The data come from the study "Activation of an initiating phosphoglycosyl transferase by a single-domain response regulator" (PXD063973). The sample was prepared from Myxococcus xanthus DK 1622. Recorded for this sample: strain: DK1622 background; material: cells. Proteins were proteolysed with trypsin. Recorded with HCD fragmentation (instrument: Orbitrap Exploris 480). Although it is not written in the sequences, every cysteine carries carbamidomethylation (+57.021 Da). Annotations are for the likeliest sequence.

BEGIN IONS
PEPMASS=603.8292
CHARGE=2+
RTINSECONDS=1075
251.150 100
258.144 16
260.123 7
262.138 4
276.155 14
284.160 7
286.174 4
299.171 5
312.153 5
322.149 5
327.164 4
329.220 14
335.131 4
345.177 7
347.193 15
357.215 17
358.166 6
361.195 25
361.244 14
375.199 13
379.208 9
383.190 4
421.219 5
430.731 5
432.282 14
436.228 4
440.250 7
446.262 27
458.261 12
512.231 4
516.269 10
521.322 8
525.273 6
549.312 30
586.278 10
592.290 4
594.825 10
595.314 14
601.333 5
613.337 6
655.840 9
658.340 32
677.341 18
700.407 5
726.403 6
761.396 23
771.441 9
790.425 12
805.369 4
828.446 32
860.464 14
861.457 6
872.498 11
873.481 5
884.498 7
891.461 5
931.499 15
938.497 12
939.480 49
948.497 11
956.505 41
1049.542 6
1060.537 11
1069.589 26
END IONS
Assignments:
251.150: b2
258.144: y2-H2O
276.155: y2
299.171: int LQG
312.153: int PDV
347.193: y3
361.195: b3-H2O
379.208: b3
383.190: int GLPD
430.731: b8++
436.228: b4
446.262: y4
512.231: int PDVAE
521.322: a5
549.312: b5
594.825: p-H2O++
595.314: p-NH3++
658.340: y6
761.396: b7
828.446: y8
860.464: b8
931.499: b9
938.497: y9-H2O
939.480: y9-NH3
956.505: y9
1060.537: b10
1069.589: y10
Sequence: HLQGLPDVAEK
Confidence: 99%
Chemical formula: C53H87N15O17; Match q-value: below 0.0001; Taxon: Myxococcus xanthus